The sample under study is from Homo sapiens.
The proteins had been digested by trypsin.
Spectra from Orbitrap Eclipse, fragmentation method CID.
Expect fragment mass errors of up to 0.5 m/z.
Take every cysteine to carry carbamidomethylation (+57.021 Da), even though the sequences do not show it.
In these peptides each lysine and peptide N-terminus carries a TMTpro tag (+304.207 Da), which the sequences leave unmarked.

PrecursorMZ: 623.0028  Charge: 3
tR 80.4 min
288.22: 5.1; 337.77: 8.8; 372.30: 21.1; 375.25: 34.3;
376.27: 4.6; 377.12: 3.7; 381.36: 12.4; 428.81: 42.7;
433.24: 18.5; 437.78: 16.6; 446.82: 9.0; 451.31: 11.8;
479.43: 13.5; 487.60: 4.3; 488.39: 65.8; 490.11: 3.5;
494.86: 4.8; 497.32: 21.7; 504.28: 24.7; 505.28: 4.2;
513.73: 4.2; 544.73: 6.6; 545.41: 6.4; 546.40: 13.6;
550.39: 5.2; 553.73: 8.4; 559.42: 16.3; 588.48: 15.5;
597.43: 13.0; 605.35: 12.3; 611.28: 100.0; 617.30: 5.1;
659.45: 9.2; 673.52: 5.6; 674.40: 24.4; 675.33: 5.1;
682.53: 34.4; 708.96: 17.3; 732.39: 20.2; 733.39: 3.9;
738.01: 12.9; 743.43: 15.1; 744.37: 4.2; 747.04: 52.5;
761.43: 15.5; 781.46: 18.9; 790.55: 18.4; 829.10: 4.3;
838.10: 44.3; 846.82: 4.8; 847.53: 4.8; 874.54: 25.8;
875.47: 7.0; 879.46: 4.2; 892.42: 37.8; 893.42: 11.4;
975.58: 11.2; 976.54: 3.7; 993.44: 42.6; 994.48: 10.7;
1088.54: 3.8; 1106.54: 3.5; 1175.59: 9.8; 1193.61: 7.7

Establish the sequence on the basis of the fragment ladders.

From precursor m/z 623.0028 and charge 3+, the neutral mass comes to 1865.987 Da.

y series read C-terminus first; origin at water plus a proton (19.018):
y2 288.22: +269.20 = a gap, perhaps L/I + R
y3 375.25: +87.03 = S
y4 504.28: +129.03 = E
y6 732.39: +228.11 = a gap, perhaps D + L/I, or E + V, or M + P, or N + N
y7 892.42: +160.03 = C(+57.02)
y8 993.44: +101.02 = T
y9 1106.54: +113.10 = L/I
y10 1193.61: +87.07 = S
Subtract the last y ion from the whole peptide (MH+): 673.38 = an open gap

b series, N-terminal end first, starting from the mass of a proton (1.007):
b1 433.24: +432.23 = Q with the terminal +304.21
b2 546.40: +113.16 = L/I
b3 674.40: +128.00 = Q
b4 761.43: +87.03 = S
b5 874.54: +113.11 = L/I
b6 975.58: +101.04 = T

That gives QLQSLTC<gap 228.11>ES<gap 269.20>; these steps do not settle the rest. Any L could be I.

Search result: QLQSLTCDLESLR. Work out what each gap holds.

- DL: calculated 228.111, observed 228.11
- LR: calculated 269.185, observed 269.20
The whole peptide comes to 1865.984 Da, against 1865.987 measured.

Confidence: 99%
Annotated peaks:
488.39  b6²⁺
747.04  b10²⁺
838.10  b12-H2O²⁺
993.44  y8
892.42  y7
682.53  b9²⁺
375.25  y3
874.54  b5
504.28  y4
674.40  b3
497.32  y8²⁺
732.39  y6
781.46  b11-H2O²⁺
433.24  b1
790.55  b11²⁺
708.96  y12-H2O²⁺
437.78  y7-H2O²⁺ or b5²⁺
559.42  b7-H2O²⁺
761.43  b4
588.48  y10-H2O²⁺
743.43  b4-H2O
546.40  b2
479.43  b6-H2O²⁺
597.43  y10²⁺
738.01  b10-H2O²⁺
381.36  b4²⁺
893.42  y7 isotope
975.58  b6
994.48  y8 isotope
1175.59  y10-H2O
446.82  y7²⁺
337.77  b3²⁺
553.73  y9²⁺
1193.61  y10
875.47  b5 isotope
544.73  y9-H2O²⁺
673.52  b9-H2O²⁺
675.33  b3 isotope
288.22  y2
376.27  y3 isotope
505.28  y4 isotope
733.39  y6 isotope
1088.54  y9-H2O
976.54  b6 isotope
1106.54  y9